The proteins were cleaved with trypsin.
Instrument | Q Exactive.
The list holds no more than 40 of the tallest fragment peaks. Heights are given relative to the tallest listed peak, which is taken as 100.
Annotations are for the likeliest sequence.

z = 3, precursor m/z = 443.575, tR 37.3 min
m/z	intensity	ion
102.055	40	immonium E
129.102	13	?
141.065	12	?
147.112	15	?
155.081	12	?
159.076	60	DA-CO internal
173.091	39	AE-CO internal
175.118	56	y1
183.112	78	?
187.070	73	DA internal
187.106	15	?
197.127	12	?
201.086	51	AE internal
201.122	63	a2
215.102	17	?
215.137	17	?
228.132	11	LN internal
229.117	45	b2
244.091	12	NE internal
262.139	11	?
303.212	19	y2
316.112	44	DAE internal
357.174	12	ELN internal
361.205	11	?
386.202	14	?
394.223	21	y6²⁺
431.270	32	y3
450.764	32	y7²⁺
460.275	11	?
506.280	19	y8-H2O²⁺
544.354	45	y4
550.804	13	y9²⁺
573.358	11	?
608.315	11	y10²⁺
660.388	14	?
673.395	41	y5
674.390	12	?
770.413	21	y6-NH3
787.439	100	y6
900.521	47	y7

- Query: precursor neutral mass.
  1327.703 Da, which is the difference m/z − 1.00728 multiplied by 3.

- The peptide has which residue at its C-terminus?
  Arginine, i.e. R.

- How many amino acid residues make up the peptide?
  Residues: 11.

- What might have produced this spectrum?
  LDAELNELQKR (confident)

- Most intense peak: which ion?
  The peak at m/z 787.439 is assigned to y6, which represents the last 6 residues (NELQKR), charge 1+.

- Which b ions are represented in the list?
  b2.

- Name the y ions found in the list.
  y1, y2, y3, y4, y5, y6, y7, y9 and y10.

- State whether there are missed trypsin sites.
  Yes; the enzyme missed 1, after K10.